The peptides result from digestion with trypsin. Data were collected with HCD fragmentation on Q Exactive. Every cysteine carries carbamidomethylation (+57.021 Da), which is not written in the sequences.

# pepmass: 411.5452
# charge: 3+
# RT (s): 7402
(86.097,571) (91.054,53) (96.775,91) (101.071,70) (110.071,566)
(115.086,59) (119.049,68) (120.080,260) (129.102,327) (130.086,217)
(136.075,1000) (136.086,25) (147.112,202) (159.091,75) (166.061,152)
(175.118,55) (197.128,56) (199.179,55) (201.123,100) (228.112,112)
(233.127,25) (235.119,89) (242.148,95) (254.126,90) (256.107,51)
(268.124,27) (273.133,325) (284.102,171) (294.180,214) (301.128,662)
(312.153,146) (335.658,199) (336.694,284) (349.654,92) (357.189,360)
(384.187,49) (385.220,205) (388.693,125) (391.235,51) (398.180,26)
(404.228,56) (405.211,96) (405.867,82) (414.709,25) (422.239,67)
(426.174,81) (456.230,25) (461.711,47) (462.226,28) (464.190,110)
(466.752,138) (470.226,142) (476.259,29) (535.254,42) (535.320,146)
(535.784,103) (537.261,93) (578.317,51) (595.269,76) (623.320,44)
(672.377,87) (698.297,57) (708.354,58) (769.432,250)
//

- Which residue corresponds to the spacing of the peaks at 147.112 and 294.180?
  Taking the difference yields 147.068, in agreement with phenylalanine (F), residue mass 147.068.

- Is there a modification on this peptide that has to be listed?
  No modification to report.

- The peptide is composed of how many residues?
  Length: 9 residues.

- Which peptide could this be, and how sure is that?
  YHYPHLQFK
Probability: 99%
Other possibilities: -

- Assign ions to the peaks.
  imm L/I	86.097
imm Q	101.071
imm H	110.071
imm F	120.080
y1-H2O	129.102
y1-NH3	130.086
imm Y	136.075
y1	147.112
PH internal	235.119
LQ internal	242.148
a2	273.133
y2	294.180
b2	301.128
y5²⁺	336.694
b5²⁺	349.654
y8³⁺	357.189
y6²⁺	385.220
HYP internal	398.180
y3-H2O	404.228
y3-NH3	405.211
precursor-NH3³⁺	405.867
y3	422.239
b7-NH3²⁺	461.711
b3	464.190
y7²⁺	466.752
b7²⁺	470.226
PHLQ internal	476.259
y4	535.320
y5	672.377
b5	698.297
y6	769.432